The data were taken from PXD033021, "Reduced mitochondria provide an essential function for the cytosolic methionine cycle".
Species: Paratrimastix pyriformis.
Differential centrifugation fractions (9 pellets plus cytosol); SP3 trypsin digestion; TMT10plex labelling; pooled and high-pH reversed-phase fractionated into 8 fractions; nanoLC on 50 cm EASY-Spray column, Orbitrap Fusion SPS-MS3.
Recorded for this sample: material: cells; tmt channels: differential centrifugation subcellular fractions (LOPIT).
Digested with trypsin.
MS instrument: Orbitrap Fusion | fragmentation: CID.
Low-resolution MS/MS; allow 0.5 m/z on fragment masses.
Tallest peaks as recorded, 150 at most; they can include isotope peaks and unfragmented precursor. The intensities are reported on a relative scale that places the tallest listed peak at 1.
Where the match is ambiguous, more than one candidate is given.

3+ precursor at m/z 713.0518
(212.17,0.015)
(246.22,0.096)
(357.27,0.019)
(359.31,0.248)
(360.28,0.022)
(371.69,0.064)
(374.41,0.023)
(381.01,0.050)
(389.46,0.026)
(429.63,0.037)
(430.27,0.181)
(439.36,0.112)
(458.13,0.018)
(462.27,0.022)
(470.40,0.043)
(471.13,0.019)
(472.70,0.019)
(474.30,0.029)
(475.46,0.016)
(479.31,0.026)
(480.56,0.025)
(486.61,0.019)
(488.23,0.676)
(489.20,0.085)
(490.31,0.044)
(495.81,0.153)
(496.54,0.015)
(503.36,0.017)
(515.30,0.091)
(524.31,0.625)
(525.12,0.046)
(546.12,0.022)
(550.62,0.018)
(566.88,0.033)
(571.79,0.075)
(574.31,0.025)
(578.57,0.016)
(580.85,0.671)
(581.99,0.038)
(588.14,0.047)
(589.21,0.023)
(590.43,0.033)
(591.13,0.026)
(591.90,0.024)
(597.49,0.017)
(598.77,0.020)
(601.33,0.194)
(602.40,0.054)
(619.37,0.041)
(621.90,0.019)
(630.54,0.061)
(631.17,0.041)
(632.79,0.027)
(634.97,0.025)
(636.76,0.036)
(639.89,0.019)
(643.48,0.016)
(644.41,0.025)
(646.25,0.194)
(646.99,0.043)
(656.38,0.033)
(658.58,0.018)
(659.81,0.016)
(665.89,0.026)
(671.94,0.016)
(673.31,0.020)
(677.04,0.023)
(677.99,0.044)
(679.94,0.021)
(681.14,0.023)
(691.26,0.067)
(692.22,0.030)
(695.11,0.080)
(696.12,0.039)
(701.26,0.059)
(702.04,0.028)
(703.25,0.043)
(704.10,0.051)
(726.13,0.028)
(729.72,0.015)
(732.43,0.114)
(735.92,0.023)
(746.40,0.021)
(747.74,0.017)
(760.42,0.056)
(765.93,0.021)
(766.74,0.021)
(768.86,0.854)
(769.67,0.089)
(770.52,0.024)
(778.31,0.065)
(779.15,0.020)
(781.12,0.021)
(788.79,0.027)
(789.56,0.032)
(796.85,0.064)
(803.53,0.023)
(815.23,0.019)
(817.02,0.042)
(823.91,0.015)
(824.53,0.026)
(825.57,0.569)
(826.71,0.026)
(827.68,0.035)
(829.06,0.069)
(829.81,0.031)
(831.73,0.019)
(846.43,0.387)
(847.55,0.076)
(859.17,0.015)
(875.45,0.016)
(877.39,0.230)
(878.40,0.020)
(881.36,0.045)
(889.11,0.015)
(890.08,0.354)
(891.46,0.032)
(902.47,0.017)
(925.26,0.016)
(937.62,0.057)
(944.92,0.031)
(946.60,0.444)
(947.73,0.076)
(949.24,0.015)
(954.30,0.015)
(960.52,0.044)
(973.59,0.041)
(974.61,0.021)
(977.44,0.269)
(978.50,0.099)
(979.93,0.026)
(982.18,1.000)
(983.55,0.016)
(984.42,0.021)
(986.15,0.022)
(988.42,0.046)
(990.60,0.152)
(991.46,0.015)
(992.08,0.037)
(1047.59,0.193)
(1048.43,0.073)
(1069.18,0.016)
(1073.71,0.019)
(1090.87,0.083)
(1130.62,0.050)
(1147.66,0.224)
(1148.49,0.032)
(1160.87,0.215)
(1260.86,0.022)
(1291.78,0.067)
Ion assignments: y2 +AR at 246.22; y3 +L at 359.31; y4 +E at 488.23; y5 +L at 601.33; y6 +M at 732.43; y7 +N at 846.43; y8 +M at 977.44; y10 +GI at 1147.66; y10++ at 574.31; b2 +[TMT6plex]-TM at 462.27; b3 +Q at 590.43; b6 +TSV at 877.39; b6++ at 439.36; b7 +L at 990.60; b7++ at 495.81; b8 +G at 1047.59; b8++ at 524.31; b9++ +I at 580.85; b10 +M at 1291.78; b10++ at 646.25; b12++ +NM at 768.86; b13++ +L at 825.57; b14++ +E at 890.08; b15++ +L at 946.60; b16++ +A at 982.18; b8-H2O++ at 515.30; y3 isotope at 360.28; y5 isotope at 602.40; y7 isotope at 847.55; b6 isotope at 878.40; y8 isotope at 978.50; b7 isotope at 991.46; b8 isotope at 1048.43; y10 isotope at 1148.49
Rank 1: [TMT6plex]-TMQTSVLGIMNMLELAR (0.99)
Chemical formula: C88[13C]4H162N23[15N]O27S3; Calculated mass: 2136.1308 Da; Precursor mass error: +1.3 ppm; Matched intensity: 67%; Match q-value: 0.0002; Species: Paratrimastix pyriformis; Observed mass: 2136.134 Da